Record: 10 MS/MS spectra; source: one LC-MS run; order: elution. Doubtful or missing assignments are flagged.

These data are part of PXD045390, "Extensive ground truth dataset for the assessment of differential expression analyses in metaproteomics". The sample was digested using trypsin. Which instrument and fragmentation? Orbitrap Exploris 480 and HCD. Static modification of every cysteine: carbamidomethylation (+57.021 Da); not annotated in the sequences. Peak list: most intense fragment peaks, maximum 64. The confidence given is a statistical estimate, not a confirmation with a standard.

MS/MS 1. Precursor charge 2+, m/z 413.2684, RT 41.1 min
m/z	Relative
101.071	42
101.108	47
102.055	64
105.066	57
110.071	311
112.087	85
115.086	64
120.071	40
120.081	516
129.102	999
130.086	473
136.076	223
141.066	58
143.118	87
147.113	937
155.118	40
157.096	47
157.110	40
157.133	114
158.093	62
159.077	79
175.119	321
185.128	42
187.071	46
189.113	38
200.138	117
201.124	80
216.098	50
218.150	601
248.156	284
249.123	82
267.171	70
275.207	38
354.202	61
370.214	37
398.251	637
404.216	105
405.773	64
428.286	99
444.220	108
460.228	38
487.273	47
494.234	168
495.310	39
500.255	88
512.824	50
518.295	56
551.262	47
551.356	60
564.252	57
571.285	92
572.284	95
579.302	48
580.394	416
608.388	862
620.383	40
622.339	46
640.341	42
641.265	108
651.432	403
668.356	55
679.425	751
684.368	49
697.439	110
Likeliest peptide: RAGLPLAK (tentative, 55%)
Assignments: 101.11: imm(K), 112.09: imm(R-NH3), 129.10: y1-H2O, 130.09: y1-NH3, 147.11: y1, 157.13: internal LA-CO, 185.13: internal LA, 200.14: y2-H2O, 201.12: y2-NH3, 218.15: y2, 248.16: b5++, 398.25: b4, 428.29: y4, 580.39: a6, 608.39: b6, 651.43: a7, 679.43: b7

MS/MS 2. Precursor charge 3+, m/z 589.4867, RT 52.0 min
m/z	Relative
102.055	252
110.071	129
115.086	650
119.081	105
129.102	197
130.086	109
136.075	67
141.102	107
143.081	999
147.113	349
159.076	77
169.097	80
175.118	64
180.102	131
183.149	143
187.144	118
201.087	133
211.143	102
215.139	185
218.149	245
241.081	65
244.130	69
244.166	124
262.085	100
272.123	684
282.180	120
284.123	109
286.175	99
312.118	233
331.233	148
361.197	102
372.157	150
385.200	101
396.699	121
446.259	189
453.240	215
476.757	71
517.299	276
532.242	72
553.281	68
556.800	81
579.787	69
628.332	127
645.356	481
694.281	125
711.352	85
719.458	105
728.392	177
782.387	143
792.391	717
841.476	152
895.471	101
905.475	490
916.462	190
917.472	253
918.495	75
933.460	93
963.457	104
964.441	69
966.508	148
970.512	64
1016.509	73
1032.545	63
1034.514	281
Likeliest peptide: none found
Part of the spectrum fits: AAELM(+15.99)QADLAK (2+), giving 143.08: b2, 147.11: y1, 218.15: y2, 272.12: b3, 331.23: y3, 446.26: y4, 517.30: y5, 532.24: b5, 645.36: y6, 792.39: y7, 905.48: y8, 1034.51: y9

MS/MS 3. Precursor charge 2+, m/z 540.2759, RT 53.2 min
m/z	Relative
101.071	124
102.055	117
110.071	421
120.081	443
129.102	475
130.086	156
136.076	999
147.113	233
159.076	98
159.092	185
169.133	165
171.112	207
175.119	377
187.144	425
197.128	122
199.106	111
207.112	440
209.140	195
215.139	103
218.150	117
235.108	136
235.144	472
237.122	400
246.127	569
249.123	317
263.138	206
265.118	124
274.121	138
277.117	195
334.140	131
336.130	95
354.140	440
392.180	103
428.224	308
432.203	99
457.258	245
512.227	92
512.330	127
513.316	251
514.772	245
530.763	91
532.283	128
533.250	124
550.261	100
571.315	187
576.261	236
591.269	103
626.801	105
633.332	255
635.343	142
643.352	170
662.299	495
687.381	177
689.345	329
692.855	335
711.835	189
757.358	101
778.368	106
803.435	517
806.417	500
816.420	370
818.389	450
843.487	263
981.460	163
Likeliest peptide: FEGLTAQSAR (leaning, 80%)
Assignments: 101.07: imm(Q), 102.06: imm(E), 120.08: imm(F), 175.12: y1, 249.12: a2, 277.12: b2, 334.14: b3, 532.28: y5, 633.33: y6, 803.44: y8
Further peaks fit a co-eluting peptide: VYELGDEAGK (2+), giving 147.11: y1, 263.14: b2, 392.18: b3, 576.26: y6, 689.35: y7, 818.39: y8

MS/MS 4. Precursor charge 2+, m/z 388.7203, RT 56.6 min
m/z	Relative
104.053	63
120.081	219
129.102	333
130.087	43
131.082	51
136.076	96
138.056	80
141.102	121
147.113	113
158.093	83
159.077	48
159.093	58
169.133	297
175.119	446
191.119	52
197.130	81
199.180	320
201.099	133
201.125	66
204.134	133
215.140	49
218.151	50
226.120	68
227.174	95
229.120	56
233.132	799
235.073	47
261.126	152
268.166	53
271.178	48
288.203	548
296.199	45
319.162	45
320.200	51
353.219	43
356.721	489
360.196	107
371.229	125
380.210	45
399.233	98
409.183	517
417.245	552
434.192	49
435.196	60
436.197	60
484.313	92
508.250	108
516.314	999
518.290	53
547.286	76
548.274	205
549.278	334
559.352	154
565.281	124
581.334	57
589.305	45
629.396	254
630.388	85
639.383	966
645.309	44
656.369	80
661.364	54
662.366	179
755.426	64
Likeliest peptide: M(+15.99)LVGNVK (tentative, 45%) or M(+15.99)LVAQAK (doubtful, 15%)
The fragments do not clearly separate these candidates.
Assignments, taking the likeliest candidate: 104.05: imm(M), 129.10: y1-H2O, 130.09: y1-NH3, 147.11: y1, 197.13: b2-CH4SO, 233.13: a2, 261.13: b2, 296.20: b3-CH4SO, 353.22: b4-CH4SO, 356.72: prec-CH4SO++, 360.20: b3, 380.21: prec-NH3++, 399.23: y4-H2O, 417.25: y4, 516.31: y5, 629.40: y6

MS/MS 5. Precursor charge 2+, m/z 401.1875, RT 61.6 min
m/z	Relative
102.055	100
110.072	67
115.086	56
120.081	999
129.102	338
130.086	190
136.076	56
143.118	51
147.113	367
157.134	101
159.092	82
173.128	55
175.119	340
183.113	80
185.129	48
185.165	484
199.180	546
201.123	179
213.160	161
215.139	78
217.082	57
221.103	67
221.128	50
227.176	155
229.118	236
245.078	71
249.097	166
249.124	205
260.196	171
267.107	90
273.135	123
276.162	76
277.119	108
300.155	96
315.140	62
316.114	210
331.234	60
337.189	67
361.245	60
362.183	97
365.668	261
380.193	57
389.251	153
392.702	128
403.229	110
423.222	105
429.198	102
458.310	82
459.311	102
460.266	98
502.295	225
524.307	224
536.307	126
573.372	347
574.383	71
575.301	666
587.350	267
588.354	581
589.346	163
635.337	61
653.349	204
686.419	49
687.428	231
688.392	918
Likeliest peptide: no confident match

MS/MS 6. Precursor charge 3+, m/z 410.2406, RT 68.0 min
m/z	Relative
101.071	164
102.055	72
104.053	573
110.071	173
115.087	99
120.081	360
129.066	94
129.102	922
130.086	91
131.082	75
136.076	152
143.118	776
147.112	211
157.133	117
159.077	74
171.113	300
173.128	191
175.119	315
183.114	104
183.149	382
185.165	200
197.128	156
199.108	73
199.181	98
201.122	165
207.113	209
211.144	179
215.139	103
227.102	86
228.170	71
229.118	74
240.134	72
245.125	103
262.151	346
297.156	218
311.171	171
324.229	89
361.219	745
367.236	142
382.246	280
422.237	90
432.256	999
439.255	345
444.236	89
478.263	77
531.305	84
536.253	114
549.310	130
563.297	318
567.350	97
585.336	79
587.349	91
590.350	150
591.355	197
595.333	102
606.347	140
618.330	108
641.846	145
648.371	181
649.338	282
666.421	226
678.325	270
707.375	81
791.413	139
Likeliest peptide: VKPILDMAVSR (confident, 99%)
Modifications: none; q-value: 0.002
Assignments: 104.05: imm(M), 175.12: y1, 211.14: b2-NH3, 228.17: b2, 245.13: y2-NH3, 262.15: y2, 324.23: internal PIL, 361.22: y3, 432.26: y4, 439.26: internal PILD, 444.24: y8-NH3++, 563.30: y5, 666.42: b6, 678.33: y6, 791.41: y7

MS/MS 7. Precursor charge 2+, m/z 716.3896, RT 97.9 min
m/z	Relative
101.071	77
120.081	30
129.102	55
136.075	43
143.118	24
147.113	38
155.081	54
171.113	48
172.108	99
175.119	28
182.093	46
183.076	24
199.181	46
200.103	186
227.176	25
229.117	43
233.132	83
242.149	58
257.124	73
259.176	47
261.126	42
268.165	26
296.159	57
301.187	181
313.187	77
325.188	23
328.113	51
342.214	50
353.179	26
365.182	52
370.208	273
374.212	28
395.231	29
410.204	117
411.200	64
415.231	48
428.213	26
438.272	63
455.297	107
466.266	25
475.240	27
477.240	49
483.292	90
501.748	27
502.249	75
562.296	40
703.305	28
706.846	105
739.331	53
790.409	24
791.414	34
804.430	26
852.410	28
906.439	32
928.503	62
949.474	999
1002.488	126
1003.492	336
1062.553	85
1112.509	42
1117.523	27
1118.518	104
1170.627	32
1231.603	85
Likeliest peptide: LGAQIPIFDSASGR (fairly confident, 90%)
Modifications: none; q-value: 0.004
Assignments: 101.07: imm(Q), 120.08: imm(F), 143.12: a2, 171.11: b2, 175.12: y1, 242.15: b3, 257.12: internal GAQ, 342.21: a4, 353.18: b4-NH3, 370.21: b4, 455.30: a5, 466.27: b5-NH3, 475.24: y9++, 477.24: y5, 483.29: b5, 739.33: y7, 852.41: y8, 949.47: y9, 1062.55: y10
Further peaks fit a co-eluting peptide: QALDPDDIFNPGK (2+), giving 147.11: y1, 200.10: b2, 301.19: y3, 313.19: b3, 415.23: y4, 428.21: b4, 562.30: y5, 790.41: y7, 1002.49: y9

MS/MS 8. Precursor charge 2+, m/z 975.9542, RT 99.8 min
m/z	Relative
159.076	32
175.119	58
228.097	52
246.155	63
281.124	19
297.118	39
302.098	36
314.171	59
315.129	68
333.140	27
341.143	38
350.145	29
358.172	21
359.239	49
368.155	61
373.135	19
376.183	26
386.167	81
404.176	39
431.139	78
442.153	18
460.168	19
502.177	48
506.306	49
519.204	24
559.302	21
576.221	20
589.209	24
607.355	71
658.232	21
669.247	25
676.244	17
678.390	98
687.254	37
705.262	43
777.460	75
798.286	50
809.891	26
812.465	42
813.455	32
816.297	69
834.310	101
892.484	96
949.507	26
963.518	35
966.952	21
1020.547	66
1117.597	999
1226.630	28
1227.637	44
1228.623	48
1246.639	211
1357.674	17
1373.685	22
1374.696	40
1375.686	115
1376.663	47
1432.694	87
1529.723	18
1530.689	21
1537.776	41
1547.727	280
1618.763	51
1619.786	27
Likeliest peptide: unidentified

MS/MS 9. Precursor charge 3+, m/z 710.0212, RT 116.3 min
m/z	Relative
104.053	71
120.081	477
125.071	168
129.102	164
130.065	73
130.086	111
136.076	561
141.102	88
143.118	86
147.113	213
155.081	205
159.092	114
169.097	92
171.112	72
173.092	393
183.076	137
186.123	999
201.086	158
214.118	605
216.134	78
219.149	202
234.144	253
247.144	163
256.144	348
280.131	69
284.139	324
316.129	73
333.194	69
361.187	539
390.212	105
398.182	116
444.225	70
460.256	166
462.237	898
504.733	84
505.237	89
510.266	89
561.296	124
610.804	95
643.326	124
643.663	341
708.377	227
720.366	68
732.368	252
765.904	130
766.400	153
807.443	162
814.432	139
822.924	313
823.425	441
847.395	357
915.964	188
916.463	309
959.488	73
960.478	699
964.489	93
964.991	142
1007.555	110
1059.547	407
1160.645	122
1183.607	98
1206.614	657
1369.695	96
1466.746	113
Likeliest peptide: no confident match
Part of the spectrum fits: NVFVLDGGLDGWK (2+), giving 147.11: y1, 214.12: b2, 333.19: y2, 361.19: b3, 390.21: y3, 460.26: b4, 505.24: y4, 732.37: y7, 847.40: y8, 960.48: y9, 1059.55: y10, 1206.61: y11

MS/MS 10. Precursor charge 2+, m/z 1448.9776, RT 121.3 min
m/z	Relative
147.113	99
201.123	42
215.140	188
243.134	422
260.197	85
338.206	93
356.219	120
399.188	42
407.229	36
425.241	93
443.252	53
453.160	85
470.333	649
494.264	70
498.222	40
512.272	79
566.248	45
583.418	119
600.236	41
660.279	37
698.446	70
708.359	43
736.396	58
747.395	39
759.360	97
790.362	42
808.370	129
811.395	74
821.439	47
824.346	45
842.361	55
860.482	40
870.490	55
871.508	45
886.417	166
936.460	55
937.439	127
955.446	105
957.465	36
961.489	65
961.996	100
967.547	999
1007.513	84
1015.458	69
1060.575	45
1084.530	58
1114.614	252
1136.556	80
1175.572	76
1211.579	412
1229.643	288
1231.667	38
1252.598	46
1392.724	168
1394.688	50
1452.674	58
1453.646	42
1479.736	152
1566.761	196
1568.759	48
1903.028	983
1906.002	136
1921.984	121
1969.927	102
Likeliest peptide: not identified